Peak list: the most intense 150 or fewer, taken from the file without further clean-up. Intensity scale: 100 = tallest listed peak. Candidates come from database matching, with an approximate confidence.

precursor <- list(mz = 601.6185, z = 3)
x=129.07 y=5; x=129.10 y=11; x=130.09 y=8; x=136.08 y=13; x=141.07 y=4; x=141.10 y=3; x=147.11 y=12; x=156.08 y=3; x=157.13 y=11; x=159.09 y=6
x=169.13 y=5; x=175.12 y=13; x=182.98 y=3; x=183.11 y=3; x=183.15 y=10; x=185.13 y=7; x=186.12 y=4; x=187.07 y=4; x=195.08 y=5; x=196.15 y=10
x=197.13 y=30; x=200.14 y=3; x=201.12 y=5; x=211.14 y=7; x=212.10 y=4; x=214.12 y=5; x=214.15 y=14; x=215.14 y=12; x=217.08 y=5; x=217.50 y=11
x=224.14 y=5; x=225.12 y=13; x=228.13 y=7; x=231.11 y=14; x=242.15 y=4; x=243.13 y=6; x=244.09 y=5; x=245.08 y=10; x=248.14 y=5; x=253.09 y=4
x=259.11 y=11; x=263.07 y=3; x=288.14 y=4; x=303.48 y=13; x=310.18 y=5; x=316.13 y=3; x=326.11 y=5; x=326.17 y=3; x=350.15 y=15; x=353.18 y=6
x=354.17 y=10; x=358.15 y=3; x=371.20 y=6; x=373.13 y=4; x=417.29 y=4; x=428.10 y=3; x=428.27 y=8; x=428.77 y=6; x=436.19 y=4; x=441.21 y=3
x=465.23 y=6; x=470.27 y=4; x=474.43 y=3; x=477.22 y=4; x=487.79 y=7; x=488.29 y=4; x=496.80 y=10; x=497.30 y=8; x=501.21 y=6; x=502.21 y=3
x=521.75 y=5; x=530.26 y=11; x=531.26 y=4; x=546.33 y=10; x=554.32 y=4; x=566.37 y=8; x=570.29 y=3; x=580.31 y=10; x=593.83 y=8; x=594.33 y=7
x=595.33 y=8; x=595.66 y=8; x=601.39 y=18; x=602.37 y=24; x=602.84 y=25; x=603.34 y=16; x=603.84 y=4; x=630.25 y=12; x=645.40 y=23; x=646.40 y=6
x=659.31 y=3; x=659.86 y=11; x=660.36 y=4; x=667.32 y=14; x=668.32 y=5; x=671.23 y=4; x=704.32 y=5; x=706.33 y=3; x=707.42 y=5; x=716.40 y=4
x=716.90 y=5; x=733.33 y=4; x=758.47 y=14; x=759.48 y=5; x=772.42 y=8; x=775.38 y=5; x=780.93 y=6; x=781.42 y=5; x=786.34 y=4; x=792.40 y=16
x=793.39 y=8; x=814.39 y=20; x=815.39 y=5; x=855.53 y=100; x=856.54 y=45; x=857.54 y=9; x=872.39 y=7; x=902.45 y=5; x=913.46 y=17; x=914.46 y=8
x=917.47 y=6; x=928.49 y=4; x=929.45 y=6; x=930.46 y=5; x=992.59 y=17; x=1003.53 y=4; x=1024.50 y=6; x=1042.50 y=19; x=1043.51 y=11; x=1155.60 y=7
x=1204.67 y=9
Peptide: QFGADEIEVFHGYYK
Posterior probability: 99%
Mods: none | Monoisotopic mass: 1801.8312 Da | Precursor error: +1.4 ppm | Share of listed intensity explained: 20% | Bonds covered: 7 of 14 | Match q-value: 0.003 | From protein: Thioredoxin reductase 1, mitochondrial (Trxr1, P91938) | Location: 490-504 | Organism: Drosophila melanogaster | Order not shown by the fragments: Q1-I7, G12-Y13
Peak identities:
- y1-18, 129.10
- y1-17, 130.09
- imm(Y), 136.08
- y1, 147.11
- internal GAD, 244.09
- a2, 248.14
- b2-17, 259.11
- y2, 310.18
- b3-17, 316.13
- internal HGY, 358.15
- internal GADE, 373.13
- b5-18, 501.21
- y8(2+), 521.75
- y4, 530.26
- b6-18, 630.25
- y5, 667.32
- y5 iso1, 668.32
- y6, 814.39
- y6 iso1, 815.39
- b8-18, 872.39
- y7, 913.46
- y7 iso1, 914.46
- y8-18, 1024.50
- y8, 1042.50
- y8 iso1, 1043.51

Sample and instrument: The sample was sourced from Drosophila melanogaster. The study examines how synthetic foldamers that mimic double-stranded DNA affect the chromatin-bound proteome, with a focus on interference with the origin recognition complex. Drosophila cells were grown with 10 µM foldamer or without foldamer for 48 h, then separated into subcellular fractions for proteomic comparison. Sample details: material: cultured cells; medium: Schneider's Drosophila medium; time: 48 h. enzyme=trypsin. Instrument used: Q Exactive HF. Fragmentation used: HCD.